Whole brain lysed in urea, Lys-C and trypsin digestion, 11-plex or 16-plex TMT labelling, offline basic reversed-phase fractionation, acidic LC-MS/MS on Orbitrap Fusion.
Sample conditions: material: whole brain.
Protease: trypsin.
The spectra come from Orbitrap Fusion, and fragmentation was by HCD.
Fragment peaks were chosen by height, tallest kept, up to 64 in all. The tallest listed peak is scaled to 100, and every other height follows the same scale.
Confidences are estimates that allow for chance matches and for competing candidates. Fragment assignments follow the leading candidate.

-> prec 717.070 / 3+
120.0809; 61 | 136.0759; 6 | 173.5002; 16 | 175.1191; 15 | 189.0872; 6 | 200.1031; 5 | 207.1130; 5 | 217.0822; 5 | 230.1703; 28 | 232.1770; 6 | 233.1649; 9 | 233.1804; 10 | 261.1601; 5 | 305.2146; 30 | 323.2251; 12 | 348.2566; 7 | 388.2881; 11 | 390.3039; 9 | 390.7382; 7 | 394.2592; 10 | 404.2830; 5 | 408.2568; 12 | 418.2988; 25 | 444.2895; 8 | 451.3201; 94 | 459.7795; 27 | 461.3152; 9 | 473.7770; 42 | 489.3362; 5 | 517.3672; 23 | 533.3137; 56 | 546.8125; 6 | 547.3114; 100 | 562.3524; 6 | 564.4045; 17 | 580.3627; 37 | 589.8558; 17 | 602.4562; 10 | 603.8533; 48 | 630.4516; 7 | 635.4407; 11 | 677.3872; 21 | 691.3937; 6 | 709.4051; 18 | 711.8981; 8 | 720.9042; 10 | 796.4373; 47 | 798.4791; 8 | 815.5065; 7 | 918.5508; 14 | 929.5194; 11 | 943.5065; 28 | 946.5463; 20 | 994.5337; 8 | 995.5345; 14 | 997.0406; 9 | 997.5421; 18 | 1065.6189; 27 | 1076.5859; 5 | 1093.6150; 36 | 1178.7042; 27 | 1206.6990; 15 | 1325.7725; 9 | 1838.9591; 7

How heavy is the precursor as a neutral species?
2148.188 Da, the result of (m/z minus 1.00728) times 3.

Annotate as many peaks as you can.
- 451.3201: y1
- 580.3627: y2
- 709.4051: y3
- 796.4373: y4
- 943.5065: y5
- 461.3152: b1
- 815.5065: b5
- 408.2568: b5²⁺
- 946.5463: b6
- 473.7770: b6²⁺
- 1093.6150: b7
- 547.3114: b7²⁺
- 1206.6990: b8
- 603.8533: b8²⁺
- 677.3872: b9²⁺
- 720.9042: b10²⁺
- 562.3524: y2-H2O
- 691.3937: y3-H2O
- 798.4791: b5-NH3
- 929.5194: b6-NH3
- 1076.5859: b7-NH3
- 711.8981: b10-H2O²⁺
- 918.5508: a6
- 1065.6189: a7
- 1178.7042: a8
- 189.0872: int. SE-CO
- 217.0822: int. SE
- 233.1649: int. FI-CO
- 261.1601: int. FI
- 120.0809: immonium F
- 305.2146: intact tag

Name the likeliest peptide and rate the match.
[+304.2071]-RPVSAMFIFSEEK[+304.2071] - 0.99

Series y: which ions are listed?
y1, y2, y3, y4 and y5.

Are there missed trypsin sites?
No site was missed.

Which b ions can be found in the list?
b1, b5, b6, b7, b8, b9 and b10.

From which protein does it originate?
Nucleolar transcription factor 1 (Ubtf, P25977), residues 409 to 421.